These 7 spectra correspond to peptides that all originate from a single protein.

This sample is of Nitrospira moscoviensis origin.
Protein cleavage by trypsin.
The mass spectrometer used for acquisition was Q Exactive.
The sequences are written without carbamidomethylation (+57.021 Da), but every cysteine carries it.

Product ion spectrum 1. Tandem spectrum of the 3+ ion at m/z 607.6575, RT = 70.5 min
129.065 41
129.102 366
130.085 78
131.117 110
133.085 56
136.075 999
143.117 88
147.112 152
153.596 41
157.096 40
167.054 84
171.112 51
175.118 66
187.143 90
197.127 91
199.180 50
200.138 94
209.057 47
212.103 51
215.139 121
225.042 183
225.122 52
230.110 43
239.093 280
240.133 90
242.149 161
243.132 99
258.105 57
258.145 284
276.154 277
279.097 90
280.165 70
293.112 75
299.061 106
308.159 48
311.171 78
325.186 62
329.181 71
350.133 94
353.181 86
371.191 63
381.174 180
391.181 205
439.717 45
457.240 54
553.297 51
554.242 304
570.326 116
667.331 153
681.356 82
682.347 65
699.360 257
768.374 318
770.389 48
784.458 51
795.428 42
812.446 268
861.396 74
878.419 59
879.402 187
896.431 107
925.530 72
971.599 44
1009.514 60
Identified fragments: 129.10 y1-H2O, 130.09 y1-NH3, 136.08 imm Y, 147.11 y1, 187.14 int TL-CO, 197.13 int TL-H2O, 200.14 b2, 215.14 int TL, 225.12 int IE-H2O, 242.15 int QI, 243.13 int IE, 258.11 int EQ, 258.15 y2-H2O, 276.15 y2, 279.10 int YD, 311.17 b3-H2O, 329.18 b3, 353.18 int EQI-H2O, 371.19 int EQI, 391.18 y3, 439.72 y7-H2O²⁺, 457.24 b4, 553.30 b5-NH3, 554.24 y4, 570.33 b5, 667.33 y5, 681.36 b6-H2O, 699.36 b6, 768.37 y6, 784.46 a7, 795.43 b7-NH3, 812.45 b7, 878.42 y7-H2O, 879.40 y7-NH3, 896.43 y7, 925.53 b8, 1009.51 y8
Suggested sequence: AKEQIEILQTLYDEK
Confidence in the match: firm

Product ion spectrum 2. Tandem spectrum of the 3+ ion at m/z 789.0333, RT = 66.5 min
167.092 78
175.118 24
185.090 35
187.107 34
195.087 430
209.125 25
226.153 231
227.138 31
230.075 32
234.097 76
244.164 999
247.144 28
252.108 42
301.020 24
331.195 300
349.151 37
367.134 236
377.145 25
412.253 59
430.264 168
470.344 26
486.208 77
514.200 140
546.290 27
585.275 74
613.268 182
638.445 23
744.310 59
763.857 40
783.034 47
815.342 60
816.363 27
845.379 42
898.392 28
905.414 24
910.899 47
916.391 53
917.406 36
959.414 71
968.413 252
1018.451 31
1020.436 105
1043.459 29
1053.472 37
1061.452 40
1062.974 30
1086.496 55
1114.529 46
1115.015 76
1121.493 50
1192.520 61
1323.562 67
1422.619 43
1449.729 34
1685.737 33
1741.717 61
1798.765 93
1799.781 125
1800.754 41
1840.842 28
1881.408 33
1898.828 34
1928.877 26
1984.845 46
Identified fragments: 167.09 a2, 185.09 int SP, 187.11 int VS, 195.09 b2, 226.15 y2-H2O, 227.14 y2-NH3, 230.08 int GGD, 234.10 b3-H2O, 244.16 y2, 247.14 int FV, 252.11 b3, 331.20 y3, 367.13 b4, 377.15 int GGDF, 412.25 y4-H2O, 430.26 y4, 486.21 a5, 514.20 b5, 585.28 a6, 613.27 b6, 744.31 b7, 763.86 b14²⁺, 783.03 precursor-H2O³⁺, 815.34 b8, 845.38 b15²⁺, 898.39 b9-H2O, 910.90 b16²⁺, 916.39 b9, 959.41 b17-H2O²⁺, 968.41 b17²⁺, 1061.45 b19²⁺, 1114.53 y20²⁺
Suggested sequence: HGGDFVMATPDRIEYMDVSPK
Confidence in the match: firm

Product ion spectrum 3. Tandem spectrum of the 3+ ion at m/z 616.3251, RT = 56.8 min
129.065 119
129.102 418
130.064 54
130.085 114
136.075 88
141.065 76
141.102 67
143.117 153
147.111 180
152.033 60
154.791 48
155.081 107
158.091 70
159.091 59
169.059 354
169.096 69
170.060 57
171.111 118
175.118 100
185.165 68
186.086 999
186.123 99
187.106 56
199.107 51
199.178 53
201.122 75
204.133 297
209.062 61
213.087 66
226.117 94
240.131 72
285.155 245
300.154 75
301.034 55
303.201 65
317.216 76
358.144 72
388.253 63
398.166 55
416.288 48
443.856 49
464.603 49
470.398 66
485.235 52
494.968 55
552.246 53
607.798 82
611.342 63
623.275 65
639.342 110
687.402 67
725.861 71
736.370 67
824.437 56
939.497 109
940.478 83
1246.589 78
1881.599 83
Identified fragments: 129.10 y1-H2O, 130.09 y1-NH3, 141.10 int PA-CO, 143.12 int LG-CO, 147.11 y1, 155.08 int GP, 158.09 a2, 169.06 b2-NH3, 169.10 int PA, 171.11 int LG, 186.09 b2, 186.12 y2-H2O, 187.11 y2-NH3, 204.13 y2, 226.12 int GPA, 285.16 b3, 300.15 int AID, 317.22 y3, 388.25 y4, 639.34 y13²⁺, 687.40 y7
Suggested sequence: GQVLGDGPAIDHGELALGK
Confidence in the match: firm

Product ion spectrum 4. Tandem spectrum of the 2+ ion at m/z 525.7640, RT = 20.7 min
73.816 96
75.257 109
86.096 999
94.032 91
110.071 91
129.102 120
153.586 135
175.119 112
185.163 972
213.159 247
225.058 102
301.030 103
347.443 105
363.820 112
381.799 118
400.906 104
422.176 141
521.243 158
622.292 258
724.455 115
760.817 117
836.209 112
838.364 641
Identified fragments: 86.10 imm L/I, 175.12 y1, 185.16 a2, 213.16 b2, 422.18 y3, 521.24 y4, 622.29 y5, 838.36 y7
Suggested sequence: LVSETVSCR
Confidence in the match: firm

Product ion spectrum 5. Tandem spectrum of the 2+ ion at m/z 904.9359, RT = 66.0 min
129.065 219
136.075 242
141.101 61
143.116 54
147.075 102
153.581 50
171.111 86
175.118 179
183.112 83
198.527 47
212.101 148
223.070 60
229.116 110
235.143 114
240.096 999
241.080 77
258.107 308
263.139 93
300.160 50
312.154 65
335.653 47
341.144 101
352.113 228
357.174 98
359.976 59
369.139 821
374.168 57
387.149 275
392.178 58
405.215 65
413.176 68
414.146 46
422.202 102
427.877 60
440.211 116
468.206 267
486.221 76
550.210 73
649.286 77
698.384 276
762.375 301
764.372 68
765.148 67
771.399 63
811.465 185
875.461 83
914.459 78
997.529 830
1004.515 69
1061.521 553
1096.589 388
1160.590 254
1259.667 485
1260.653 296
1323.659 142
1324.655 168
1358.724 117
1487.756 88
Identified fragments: 136.08 imm Y, 175.12 y1, 229.12 int EV, 235.14 int VY-CO, 240.10 b2-H2O, 241.08 b2-NH3, 258.11 b2, 263.14 int VY, 357.17 int QEV, 369.14 b3-H2O, 374.17 int EVY-H2O, 387.15 b3, 392.18 int EVY, 405.22 y3, 468.21 b4-H2O, 486.22 b4, 649.29 b5, 698.38 y6-CH4SO, 762.38 y6, 811.47 y7-CH4SO, 875.46 y7, 997.53 y9-CH4SO, 1004.52 y8, 1061.52 y9, 1096.59 y10-CH4SO, 1160.59 y10, 1323.66 y11, 1324.66 y11 13C, 1358.72 y12-CH4SO
Suggested sequence: EQEVYVGELPLM[Oxidation]TER
Confidence in the match: firm

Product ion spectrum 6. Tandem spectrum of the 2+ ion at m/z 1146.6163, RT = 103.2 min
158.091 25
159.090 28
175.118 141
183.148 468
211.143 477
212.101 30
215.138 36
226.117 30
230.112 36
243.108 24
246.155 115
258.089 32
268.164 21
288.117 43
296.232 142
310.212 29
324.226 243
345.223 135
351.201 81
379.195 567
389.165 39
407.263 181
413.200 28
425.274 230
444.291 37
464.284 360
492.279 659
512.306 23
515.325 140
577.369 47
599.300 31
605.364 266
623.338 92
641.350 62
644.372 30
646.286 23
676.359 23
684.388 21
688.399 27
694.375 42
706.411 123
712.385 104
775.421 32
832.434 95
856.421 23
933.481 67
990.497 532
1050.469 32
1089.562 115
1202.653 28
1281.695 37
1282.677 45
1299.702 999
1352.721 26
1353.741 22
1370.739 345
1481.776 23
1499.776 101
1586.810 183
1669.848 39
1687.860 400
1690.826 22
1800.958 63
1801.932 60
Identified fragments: 158.09 y1-NH3, 175.12 y1, 183.15 int PL-CO, 211.14 int PL, 215.14 int IT, 246.16 y2, 268.16 int AVP, 288.12 int SEA, 310.21 int VPL, 324.23 int PLI, 345.22 y3, 351.20 a4, 379.20 b4, 389.17 int TSEA, 425.27 int PLIT, 444.29 y4, 464.28 a5, 492.28 b5, 512.31 int PLITS, 515.33 y5, 577.37 a6, 605.36 b6, 641.35 y13-H2O²⁺, 644.37 y6, 688.40 b7-H2O, 706.41 b7, 832.43 y8, 933.48 y9, 990.50 y10, 1089.56 y11, 1202.65 y12, 1281.70 y13-H2O, 1282.68 y13-NH3, 1299.70 y13, 1352.72 y14-H2O, 1370.74 y14, 1481.78 y15-H2O, 1499.78 y15, 1586.81 y16, 1669.85 y17-H2O, 1687.86 y17, 1800.96 y18
Suggested sequence: [Gln->pyro-Glu]-QAVPLITSEAPLVGTGMEAVVAR
Confidence in the match: firm

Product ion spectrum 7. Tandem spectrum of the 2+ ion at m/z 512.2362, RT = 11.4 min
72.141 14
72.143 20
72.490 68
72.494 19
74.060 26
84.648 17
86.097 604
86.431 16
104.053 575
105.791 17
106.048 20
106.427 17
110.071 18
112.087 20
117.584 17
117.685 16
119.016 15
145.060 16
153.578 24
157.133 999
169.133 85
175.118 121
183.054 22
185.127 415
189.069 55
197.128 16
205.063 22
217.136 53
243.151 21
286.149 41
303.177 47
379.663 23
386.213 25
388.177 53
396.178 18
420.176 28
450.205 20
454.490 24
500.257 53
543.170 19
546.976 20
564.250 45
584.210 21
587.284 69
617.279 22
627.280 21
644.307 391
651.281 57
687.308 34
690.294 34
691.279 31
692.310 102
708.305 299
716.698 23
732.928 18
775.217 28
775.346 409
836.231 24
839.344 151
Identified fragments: 86.10 imm L/I, 104.05 imm M, 112.09 imm R-NH3, 145.06 int GS, 157.13 a2, 175.12 y1, 185.13 b2, 189.07 int MG, 286.15 y2-NH3, 303.18 y2, 386.21 y3-CH4SO, 388.18 y7-CH4SO²⁺, 420.18 y7²⁺, 450.21 y3, 500.26 y4-CH4SO, 564.25 y4, 587.28 y5-CH4SO, 644.31 y6-CH4SO, 651.28 y5, 690.29 y6-H2O, 691.28 y6-NH3, 708.31 y6, 775.35 y7-CH4SO, 839.34 y7
Suggested sequence: ALMGSNM[Oxidation]QR
Confidence in the match: firm

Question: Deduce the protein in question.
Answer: DNA-directed RNA polymerase subunit beta (rpoB, A0A0K2GAJ6).

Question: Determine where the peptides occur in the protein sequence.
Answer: EQEVYVGELPLMTER (125-139), LVSETVSCR (636-644), HGGDFVMATPDRIEYMDVSPK (645-665), ALMGSNMQR (686-694), QAVPLITSEAPLVGTGMEAVVAR (695-717), GQVLGDGPAIDHGELALGK (788-806), AKEQIEILQTLYDEK (1046-1060).

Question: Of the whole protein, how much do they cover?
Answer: The peptides include 111 of the 1318 residues of the protein (8%).